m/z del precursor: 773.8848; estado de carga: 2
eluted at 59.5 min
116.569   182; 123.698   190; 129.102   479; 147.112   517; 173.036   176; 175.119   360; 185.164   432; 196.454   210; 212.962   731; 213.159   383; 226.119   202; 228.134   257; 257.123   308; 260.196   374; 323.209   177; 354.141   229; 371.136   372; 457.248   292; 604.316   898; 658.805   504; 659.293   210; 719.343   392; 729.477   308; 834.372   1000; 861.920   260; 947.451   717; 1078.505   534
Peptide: LVQQMLN[Deamidated]DFGPQR (99%)
Chemical formula: C67H107N19O21S; Mass error: -3.8 ppm; Bond coverage: 8 of 12; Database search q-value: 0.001; Species: Bos taurus; Precursor neutral mass: 1545.755 Da
Explained peaks: y1 (175.119), a2 (185.164), b2 (213.159), int(PQ) (226.119), int(VQ) (228.134), int(QQ) (257.123), b3-H2O (323.209), y4 (457.248), y5 (604.316), y11-H2O(2+) (658.805), y11-NH3(2+) (659.293), y6 (719.343), y7 (834.372), y8 (947.451), y9 (1078.505)

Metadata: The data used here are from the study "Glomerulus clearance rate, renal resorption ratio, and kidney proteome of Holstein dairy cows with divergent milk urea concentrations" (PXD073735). Sample source (organism): Bos taurus. The digestion used trypsin. What were the spectra measured on? Q Exactive HF.